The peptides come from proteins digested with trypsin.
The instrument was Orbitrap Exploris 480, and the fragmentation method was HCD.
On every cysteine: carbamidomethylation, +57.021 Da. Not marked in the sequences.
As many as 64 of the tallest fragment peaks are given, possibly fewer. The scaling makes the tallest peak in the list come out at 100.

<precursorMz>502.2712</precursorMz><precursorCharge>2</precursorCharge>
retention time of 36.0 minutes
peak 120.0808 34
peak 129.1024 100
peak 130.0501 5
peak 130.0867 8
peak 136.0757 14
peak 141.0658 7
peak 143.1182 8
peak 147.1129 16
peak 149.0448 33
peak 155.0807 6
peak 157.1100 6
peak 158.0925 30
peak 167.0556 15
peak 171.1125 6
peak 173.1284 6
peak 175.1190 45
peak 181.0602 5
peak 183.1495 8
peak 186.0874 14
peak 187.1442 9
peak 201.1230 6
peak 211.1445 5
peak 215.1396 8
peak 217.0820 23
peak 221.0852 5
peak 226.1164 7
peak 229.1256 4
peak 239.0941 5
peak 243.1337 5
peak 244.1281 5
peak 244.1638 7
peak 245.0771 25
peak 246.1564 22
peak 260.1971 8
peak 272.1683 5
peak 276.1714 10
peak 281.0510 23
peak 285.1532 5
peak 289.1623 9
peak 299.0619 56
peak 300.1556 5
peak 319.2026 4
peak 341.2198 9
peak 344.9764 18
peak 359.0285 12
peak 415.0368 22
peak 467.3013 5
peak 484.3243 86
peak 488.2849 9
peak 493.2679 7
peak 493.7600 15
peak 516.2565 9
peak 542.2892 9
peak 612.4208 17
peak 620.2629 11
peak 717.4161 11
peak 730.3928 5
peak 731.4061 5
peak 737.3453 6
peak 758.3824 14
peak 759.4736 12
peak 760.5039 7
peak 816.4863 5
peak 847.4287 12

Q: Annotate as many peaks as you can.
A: 120.0808 = imm. F | 157.1100 = y1-H2O | 158.0925 = y1-NH3 | 175.1190 = y1 | 246.1564 = y2 | 488.2849 = y4 | 493.2679 = prec-H2O++ | 493.7600 = prec-NH3++ | 516.2565 = b4 | 730.3928 = a6 | 758.3824 = b6 | 847.4287 = y7

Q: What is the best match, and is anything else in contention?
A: RPFDLEAR
P(correct): 98%

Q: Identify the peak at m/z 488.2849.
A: Peak at m/z 488.2849, assigned y4: the last 4 residues (LEAR), charge 1+.

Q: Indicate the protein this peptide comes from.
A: Adenyl-nucleotide exchange factor sse1 (SSE1, A0ABP0B896, Sporothrix eucalyptigena), residues 440 to 447 (other genes whose proteins hold it: 1).

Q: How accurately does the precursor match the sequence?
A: A theoretical m/z of 502.2696 puts the error at +3.2 ppm.

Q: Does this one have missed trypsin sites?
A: There are none.